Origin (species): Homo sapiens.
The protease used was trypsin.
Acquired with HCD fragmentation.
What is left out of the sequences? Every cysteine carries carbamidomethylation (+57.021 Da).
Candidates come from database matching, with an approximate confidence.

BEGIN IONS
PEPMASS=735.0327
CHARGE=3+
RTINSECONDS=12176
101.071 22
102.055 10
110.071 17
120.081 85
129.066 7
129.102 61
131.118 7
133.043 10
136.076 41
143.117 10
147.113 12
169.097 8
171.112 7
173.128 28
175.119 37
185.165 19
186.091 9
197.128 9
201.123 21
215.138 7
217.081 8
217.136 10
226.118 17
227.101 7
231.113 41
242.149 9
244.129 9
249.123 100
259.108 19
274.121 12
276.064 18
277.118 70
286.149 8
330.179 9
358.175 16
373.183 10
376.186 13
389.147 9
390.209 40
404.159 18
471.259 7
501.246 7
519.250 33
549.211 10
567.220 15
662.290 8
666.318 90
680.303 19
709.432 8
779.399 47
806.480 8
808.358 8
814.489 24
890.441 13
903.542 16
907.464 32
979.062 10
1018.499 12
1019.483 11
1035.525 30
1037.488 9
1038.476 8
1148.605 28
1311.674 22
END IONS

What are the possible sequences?
* EFVICDKYLQQIFESQR (confidence 0.99)

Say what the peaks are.
101.07 Imm-Q; 102.06 a1; 120.08 Imm-F; 133.04 Imm-C(cam); 136.08 Imm-Y; 175.12 y1; 217.08 ES internal; 242.15 LQ internal; 244.13 DK internal; 249.12 a2; 259.11 b2-18; 274.12 IC internal; 276.06 CD internal; 277.12 b2; 286.15 y2-17; 358.18 b3-18; 373.18 y3-17; 376.19 b3; 389.15 ICD internal; 390.21 y3; 404.16 CDK internal; 471.26 b4-18; 501.25 y4-18; 519.25 y4; 567.22 CDKY internal; 666.32 y5; 779.40 y6; 890.44 y7-17; 907.46 y7; 1018.50 y8-17; 1035.53 y8; 1037.49 b8-18; 1148.61 y9; 1311.67 y10

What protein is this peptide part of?
SWI/SNF-related matrix-associated actin-dependent regulator of chromatin subfamily D member 1 (SMARCD1, Q96GM5), residues 335 to 351.

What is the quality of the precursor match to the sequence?
The error is -0.8 ppm relative to the theoretical m/z of 735.0333.

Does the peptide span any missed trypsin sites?
1 found, after K7.